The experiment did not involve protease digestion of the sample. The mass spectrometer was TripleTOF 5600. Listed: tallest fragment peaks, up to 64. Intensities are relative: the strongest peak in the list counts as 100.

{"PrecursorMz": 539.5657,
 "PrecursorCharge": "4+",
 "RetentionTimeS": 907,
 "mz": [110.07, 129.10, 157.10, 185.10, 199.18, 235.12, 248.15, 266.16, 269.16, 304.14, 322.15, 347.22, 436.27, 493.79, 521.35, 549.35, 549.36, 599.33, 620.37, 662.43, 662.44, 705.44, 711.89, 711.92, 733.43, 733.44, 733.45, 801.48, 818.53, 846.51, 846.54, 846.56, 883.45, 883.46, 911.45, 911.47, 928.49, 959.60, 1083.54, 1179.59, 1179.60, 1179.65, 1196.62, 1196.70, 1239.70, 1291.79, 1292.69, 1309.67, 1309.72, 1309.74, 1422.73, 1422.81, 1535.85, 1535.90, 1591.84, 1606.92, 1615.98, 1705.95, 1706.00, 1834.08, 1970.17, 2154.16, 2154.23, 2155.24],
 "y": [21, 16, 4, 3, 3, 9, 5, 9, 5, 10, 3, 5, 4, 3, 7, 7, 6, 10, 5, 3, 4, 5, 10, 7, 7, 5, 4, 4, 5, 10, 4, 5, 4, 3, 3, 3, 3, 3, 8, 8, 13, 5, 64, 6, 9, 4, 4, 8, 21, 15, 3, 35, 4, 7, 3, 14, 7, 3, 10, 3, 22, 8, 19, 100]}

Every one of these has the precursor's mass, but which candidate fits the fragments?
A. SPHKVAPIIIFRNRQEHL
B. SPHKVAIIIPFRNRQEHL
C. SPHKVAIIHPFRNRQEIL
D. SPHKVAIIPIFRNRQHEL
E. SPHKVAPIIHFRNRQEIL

B = SPHKVAIIIPFRNRQEHL.

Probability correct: 99%
Identified fragments:
- 2155.24: parent
- 1196.62: y9
- 1422.81: y11
- 110.07: immonium H
- 1309.72: y10
- 1606.92: y13
- 1179.60: y9-NH3
- 1706.00: y14
- 711.89: y11²⁺
- 304.14: b3-H2O
- 846.51: b8
- 266.16: b5-H2O²⁺
- 235.12: int PH
- 1535.90: y12
- 733.44: b7
- 705.44: a7
- 818.53: a8
- 269.16: y2
- 620.37: b6
- 1292.69: y10-NH3
- 157.10: a2
- 436.27: int HKVA
- 322.15: b3
- 959.60: b9
- 185.10: b2
- 1834.08: y15